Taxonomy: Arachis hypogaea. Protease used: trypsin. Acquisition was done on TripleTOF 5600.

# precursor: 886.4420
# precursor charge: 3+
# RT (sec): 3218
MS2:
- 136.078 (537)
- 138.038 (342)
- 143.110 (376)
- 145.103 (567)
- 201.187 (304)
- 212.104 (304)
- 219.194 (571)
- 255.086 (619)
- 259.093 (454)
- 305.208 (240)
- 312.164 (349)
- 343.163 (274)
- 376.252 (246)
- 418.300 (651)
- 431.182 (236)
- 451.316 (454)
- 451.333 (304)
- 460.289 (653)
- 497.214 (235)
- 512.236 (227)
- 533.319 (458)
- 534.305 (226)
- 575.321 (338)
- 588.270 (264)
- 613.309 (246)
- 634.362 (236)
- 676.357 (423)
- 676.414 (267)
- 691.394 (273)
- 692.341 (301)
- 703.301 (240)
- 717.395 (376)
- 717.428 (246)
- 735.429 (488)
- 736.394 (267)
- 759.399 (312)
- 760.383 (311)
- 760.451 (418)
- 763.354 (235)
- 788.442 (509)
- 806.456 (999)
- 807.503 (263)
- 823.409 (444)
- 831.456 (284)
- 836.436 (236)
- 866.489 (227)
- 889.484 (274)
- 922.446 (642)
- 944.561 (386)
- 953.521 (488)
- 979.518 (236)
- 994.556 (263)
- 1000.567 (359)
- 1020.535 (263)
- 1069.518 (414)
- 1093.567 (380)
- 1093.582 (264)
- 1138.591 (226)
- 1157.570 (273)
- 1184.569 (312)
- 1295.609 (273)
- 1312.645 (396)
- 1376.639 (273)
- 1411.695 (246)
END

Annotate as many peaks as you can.
460.29 [y4]; 575.32 [y5 +D]; 676.36 [y6 +T]; 823.41 [y7 +M[Oxidation]]; 1376.64 [y11]; 418.30 [b1 +[iTRAQ8plex]-I]; 533.32 [b2 +D]; 634.36 [b3 +T]; 735.43 [b4 +T]; 806.46 [b5 +A]; 953.52 [b6 +F]; 759.40 [y7-CH4SO]; 1411.70 [y12-CH4SO]; 717.40 [b4-H2O]; 788.44 [b5-H2O]; 1093.58 [b8-H2O]; 343.16 [internal VEN]; 136.08 [imm Y]

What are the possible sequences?
[iTRAQ8plex]-IDTTAFGTAVENFYM[Oxidation]TDAITR [99%]

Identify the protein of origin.
NADH dehydrogenase [ubiquinone] iron-sulfur protein 1, mitochondrial (Ahy_A03g011295, A0A445DQB8), residues 708 to 728.